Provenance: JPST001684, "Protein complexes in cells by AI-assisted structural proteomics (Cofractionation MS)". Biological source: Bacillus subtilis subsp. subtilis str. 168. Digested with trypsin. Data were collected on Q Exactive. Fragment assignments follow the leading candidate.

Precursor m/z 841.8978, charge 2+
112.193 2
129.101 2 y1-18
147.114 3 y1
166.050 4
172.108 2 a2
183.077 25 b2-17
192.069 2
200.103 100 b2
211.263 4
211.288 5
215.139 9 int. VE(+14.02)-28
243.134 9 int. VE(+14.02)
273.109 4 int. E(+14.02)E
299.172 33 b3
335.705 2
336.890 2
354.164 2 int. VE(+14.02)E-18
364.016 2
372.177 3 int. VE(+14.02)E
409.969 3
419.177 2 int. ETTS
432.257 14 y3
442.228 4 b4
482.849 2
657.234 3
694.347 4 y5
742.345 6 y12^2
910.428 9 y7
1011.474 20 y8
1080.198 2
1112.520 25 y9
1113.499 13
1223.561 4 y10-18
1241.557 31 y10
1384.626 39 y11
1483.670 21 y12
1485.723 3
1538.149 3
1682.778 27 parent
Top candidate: AQVE(+14.02)ETTSEFDREK
Confidence: 90%
Other candidates: nothing close
Modified residues: methylation on E4
Molecular formula: C70H111N19O29
Monoisotopic mass: 1681.7795 Da
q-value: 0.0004
Species: Bacillus subtilis
Neutral mass: 1681.781 Da
Stretches of unproven order: A1-Q2, S8-E9, F10-D11, R12-E13